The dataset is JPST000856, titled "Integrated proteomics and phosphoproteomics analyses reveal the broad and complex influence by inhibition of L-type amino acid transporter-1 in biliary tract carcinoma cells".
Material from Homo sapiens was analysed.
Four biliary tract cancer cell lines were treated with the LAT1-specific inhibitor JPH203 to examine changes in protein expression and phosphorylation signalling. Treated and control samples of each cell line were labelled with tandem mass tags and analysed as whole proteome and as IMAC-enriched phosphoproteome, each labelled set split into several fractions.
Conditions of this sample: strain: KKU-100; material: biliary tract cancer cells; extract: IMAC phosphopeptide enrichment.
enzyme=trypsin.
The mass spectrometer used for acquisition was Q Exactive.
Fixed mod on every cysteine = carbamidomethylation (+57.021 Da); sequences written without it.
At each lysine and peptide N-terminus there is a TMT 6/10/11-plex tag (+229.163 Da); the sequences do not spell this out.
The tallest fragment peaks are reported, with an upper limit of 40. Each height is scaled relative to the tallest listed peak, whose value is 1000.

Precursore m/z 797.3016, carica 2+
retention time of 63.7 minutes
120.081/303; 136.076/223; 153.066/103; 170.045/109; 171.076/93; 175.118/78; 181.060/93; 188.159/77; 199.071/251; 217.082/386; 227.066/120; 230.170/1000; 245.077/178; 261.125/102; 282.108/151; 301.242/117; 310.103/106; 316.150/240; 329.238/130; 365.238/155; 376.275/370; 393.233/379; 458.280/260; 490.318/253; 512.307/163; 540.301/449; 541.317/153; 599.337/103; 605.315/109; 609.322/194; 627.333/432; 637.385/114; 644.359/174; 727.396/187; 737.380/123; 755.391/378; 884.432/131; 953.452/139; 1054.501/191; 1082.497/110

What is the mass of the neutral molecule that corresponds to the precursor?
1592.589 Da, found by subtracting 1.00728 from the m/z and multiplying the difference by 2.

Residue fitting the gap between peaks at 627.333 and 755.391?
The gap comes to 128.058. The residue that fits is glutamine (Q), residue mass 128.059.

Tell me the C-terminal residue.
Glutamate (E)

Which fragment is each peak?
120.081: imm F | 136.076: imm Y | 217.082: y2-H3PO4 | 230.170: intact tag | 316.150: y3-H3PO4 | 365.238: a1 | 393.233: b1 | 512.307: a2 | 540.301: b2 | 599.337: a3 | 609.322: b3-H2O | 627.333: b3 | 727.396: a4 | 737.380: b4-H2O | 755.391: b4 | 884.432: b5 | 953.452: b6-H3PO4 | 1082.497: b7-H3PO4

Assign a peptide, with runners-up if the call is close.
YFSQES(ph)EVS(ph)E, probability 0.99

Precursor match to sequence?
Expected m/z 797.3017; deviation -0.1 ppm.

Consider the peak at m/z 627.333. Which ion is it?
At m/z 627.333 the ion is b3, which denotes the first 3 residues (YFS), charge 1+.